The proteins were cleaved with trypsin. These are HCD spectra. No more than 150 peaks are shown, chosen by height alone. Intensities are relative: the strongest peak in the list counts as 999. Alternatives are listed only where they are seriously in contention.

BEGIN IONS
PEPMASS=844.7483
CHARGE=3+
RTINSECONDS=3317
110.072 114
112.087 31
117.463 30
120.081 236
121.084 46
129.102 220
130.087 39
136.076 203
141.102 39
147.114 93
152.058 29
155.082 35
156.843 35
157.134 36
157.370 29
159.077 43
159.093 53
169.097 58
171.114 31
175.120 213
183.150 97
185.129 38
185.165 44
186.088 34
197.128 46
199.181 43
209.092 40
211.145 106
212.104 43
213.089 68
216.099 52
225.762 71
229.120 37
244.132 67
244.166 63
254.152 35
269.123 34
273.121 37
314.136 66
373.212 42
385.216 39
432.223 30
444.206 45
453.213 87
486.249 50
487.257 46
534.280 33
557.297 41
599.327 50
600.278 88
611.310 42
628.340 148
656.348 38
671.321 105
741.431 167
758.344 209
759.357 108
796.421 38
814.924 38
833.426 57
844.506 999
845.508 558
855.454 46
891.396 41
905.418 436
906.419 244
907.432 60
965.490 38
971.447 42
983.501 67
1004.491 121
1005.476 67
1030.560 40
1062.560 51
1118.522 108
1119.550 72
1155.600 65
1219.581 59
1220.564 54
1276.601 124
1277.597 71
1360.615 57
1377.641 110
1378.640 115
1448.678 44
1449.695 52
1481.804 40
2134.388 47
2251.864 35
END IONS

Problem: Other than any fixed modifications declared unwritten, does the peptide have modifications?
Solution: None to report.

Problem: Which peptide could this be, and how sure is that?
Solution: KDEIAALGGQTATGTNVFSAFYDR [99%]

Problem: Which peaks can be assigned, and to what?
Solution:
175.120 y1
453.213 y3
600.278 y4
671.321 y5
758.344 y6
905.418 y7
1004.491 y8
1118.522 y9
1219.581 y10
1276.601 y11
1377.641 y12
1448.678 y13
244.132 b2
486.249 b4
557.297 b5
628.340 b6
741.431 b7
855.454 b9
983.501 b10
1155.600 b12
273.121 y2-NH3
444.206 y7-H2O++
1360.615 y12-NH3
611.310 b6-NH3
965.490 b10-H2O
534.280 b11-NH3++
157.134 int. IA-CO
159.077 int. TG
171.114 int. LG
185.129 int. IA
186.088 int. GQ
216.099 int. TN
112.087 Imm-R-NH3
120.081 Imm-F
136.076 Imm-Y
121.084 Imm-F M+1
906.419 y7 M+1
1277.597 y11 M+1
1378.640 y12 M+1